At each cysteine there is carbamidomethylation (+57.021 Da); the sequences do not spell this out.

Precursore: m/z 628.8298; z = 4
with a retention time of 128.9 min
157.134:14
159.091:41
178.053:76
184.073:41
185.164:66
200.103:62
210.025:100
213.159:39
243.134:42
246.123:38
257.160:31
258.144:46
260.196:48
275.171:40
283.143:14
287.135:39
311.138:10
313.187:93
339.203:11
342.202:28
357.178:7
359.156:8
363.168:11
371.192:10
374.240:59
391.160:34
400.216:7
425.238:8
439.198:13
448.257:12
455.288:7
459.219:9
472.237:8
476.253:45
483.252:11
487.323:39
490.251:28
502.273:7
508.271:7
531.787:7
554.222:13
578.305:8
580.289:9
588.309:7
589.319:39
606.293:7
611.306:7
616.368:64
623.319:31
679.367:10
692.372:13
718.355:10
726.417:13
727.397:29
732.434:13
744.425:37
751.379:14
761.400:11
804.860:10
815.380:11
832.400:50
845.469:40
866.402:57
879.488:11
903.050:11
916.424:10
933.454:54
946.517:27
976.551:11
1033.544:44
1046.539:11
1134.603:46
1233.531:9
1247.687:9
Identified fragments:
- y2, 275.17
- y3, 374.24
- y4, 487.32
- y5, 616.37
- y6, 744.43
- y7, 845.47
- y8, 946.52
- y9, 1033.54
- y10, 1134.60
- y11, 1247.69
- b3, 313.19
- b4, 476.25
- b5, 623.32
- b6, 751.38
- b7, 866.40
- y2-H2O, 257.16
- y2-NH3, 258.14
- y6-H2O, 726.42
- y6-NH3, 727.40
- y9-H2O++, 508.27
- y12-H2O++, 679.37
- b4-NH3, 459.22
- b5-NH3, 606.29
- a2, 157.13
- a4, 448.26
- internal SAQ, 287.14
- internal ELV, 342.20
- internal QDL, 357.18
- internal TQE, 359.16
- internal AQY, 363.17
- internal QEL, 371.19
- internal FQD, 391.16
- internal LSAQ, 400.22
- internal QYF, 439.20
- internal TQEL, 472.24
- internal YFQD, 554.22
Proposed peptide: LAQYFQDLSAQLTSTTQELVQK
Probability correct: 99%
Could also be: none
Elemental formula: C111H178N28O38
Theoretical neutral mass: 2511.2857 Da
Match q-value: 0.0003
Probably co-isolated: LVLEVWTLTNEVDDLK, 3+, precursor 629.68. Ions: b2 213.16, y2 260.20, b4 455.29, y4 490.25, y5 589.32, y7 832.40, y8 933.45, y9 1046.54

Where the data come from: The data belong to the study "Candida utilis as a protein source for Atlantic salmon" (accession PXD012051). The sample was taken from Salmo salar. Conditions of this sample: material: blood plasma. Enzyme: trypsin. The mass spectrometer used for acquisition was Q Exactive.